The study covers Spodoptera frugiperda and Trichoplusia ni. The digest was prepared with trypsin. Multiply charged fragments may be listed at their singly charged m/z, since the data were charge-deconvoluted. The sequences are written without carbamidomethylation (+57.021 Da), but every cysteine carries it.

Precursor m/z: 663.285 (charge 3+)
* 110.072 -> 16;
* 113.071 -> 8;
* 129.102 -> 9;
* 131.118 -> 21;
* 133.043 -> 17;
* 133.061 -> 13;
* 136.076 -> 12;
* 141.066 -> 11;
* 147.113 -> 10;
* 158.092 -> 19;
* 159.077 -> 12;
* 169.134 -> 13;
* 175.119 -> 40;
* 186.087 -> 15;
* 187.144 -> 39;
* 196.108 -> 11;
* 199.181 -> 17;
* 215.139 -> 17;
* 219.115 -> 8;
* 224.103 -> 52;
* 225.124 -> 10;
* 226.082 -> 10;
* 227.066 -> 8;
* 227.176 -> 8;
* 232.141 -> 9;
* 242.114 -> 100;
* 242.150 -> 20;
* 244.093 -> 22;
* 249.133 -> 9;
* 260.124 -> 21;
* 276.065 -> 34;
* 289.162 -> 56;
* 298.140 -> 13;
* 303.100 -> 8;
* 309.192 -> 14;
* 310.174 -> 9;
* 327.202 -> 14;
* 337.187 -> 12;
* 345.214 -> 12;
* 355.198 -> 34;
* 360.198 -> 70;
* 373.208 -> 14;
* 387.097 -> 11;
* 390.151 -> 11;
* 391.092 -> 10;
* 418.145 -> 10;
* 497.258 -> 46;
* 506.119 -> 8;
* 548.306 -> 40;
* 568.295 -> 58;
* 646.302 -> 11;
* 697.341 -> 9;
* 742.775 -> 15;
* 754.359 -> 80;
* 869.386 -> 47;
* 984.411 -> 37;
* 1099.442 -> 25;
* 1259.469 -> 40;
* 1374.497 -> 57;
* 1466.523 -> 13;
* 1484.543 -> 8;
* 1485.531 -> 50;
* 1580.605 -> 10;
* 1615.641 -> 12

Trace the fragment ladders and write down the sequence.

For the precursor at m/z 663.285 in charge state 3+, the neutral mass is 1986.833 Da.

y ladder as read from the C-terminus, with water plus a proton (19.018) as the base:
y1 175.119: +156.101 = R
y2 232.141: +57.022 = G
y3 289.162: +57.021 = G
y4 360.198: +71.036 = A
y5 497.258: +137.060 = H
y6 568.295: +71.037 = A
y7 697.341: +129.046 = E
y8 754.359: +57.018 = G
y9 869.386: +115.027 = D
y10 984.411: +115.025 = D
y11 1099.442: +115.031 = D
y12 1259.469: +160.027 = C(+57.02)
y13 1374.497: +115.028 = D
y15 1615.641: +241.144 = a gap that fits L/I + Q (order open)
MH+ - last y ion: 372.20 = residues left unassigned

b ions, from the N-terminus, starting at a proton (1.007):
b2 159.077: +158.070 = a gap that fits A + S, or G + T (order open)
b3 260.124: +101.047 = T
b4 373.208: +113.084 = L/I

These steps get as far as {158.070}TL{241.144}DCDDDGEAHAGGR, leaving the gaps open. Leu and Ile weigh the same, so both are written L.

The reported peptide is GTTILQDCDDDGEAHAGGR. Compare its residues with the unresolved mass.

158.070 = GT (calculated 158.069)
241.144 = LQ (calculated 241.143)
Total: 1986.834 Da calculated, 1986.833 Da from the precursor.

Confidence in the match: 99%
Interpreted peaks: y1 175.119; y2 232.141; y3 289.162; y4 360.198; y5 497.258; y5++ 249.133; y6 568.295; y7 697.341; y8 754.359; y9 869.386; y10 984.411; y11 1099.442; y12 1259.469; y13 1374.497; y15 1615.641; b2 159.077; b3 260.124; b4 373.208; y1-NH3 158.092; y14-H2O 1484.543; y14-NH3 1485.531; y14-H2O++ 742.775; b2-H2O 141.066; b3-H2O 242.114; b4-H2O 355.198; a4 345.214; AGG internal 186.087; TI-CO internal 187.144; IL-CO internal 199.181; TI internal 215.139; IL internal 227.176; LQ internal 242.150; QD internal 244.093; DC internal 276.065; DCD internal 391.092; DCDD internal 506.119; immonium H 110.072; immonium C(cam) 133.043